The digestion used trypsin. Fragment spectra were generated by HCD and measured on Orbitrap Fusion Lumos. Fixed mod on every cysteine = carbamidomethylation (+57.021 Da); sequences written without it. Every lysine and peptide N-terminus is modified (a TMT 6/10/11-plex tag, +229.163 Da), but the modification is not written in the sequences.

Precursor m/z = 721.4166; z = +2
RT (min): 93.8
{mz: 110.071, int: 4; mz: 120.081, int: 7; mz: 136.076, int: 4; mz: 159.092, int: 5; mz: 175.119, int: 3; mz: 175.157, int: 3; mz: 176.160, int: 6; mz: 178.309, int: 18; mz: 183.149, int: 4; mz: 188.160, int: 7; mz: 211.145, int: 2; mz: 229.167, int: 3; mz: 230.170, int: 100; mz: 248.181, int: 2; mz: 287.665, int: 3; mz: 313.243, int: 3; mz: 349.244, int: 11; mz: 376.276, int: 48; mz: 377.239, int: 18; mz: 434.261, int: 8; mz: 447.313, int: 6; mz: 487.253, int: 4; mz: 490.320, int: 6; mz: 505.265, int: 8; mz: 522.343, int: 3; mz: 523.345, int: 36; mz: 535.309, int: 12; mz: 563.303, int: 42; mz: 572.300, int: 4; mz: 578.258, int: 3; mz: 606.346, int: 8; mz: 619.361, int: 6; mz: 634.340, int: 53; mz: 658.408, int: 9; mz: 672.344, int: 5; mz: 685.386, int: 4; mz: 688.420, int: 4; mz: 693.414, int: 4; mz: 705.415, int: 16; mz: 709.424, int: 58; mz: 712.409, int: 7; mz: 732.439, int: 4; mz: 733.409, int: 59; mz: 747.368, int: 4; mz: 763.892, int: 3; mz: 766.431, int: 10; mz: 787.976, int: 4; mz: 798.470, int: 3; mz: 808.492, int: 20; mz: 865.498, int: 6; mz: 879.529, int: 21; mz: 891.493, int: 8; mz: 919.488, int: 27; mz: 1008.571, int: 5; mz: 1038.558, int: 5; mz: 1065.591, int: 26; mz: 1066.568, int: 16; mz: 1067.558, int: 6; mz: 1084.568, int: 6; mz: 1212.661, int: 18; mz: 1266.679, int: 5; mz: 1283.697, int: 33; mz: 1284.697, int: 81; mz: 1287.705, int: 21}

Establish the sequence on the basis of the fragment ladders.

The precursor's neutral mass is 1440.819 Da, given m/z 721.4166 and charge 2+.

Beginning at water plus a proton (19.018), read the y ions from the C-terminus:
y1 376.276: +357.258 = K(+229.16)
y2 523.345: +147.069 = F
y3 709.424: +186.079 = W
y4 808.492: +99.068 = V
y5 879.529: +71.037 = A
y6 1008.571: +129.042 = E
y7 1065.591: +57.020 = G
From the end of the y ladder to the whole peptide (MH+): 376.23 = F with the terminal +229.16

b ladder (N-terminus first), start = proton (1.007):
b1 377.239: +376.232 = F with the terminal +229.16
b2 434.261: +57.022 = G
b3 563.303: +129.042 = E
b4 634.340: +71.037 = A
b5 733.409: +99.069 = V
b6 919.488: +186.079 = W
Remaining mass between the last b ion and MH+ - H2O: 504.33 = a gap, perhaps F + K(+229.16)

The assignment is FGEAVWFK, and calculation gives its mass as 1440.817 Da.

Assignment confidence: 0.99
What each peak is:
| m/z | ion |
|---|---|
| 376.276 | y1 +K |
| 523.345 | y2 +F |
| 709.424 | y3 +W |
| 808.492 | y4 +V |
| 879.529 | y5 +A |
| 1008.571 | y6 +E |
| 1065.591 | y7 +G |
| 377.239 | b1 +F |
| 434.261 | b2 +G |
| 563.303 | b3 +E |
| 634.340 | b4 +A |
| 733.409 | b5 +V |
| 919.488 | b6 +W |
| 349.244 | a1 |
| 535.309 | a3 |
| 606.346 | a4 |
| 705.415 | a5 |
| 891.493 | a6 |
| 712.409 | precursor-H2O++ |
| 120.081 | imm(F) |
| 159.092 | imm(W) |
| 230.170 | whole tag |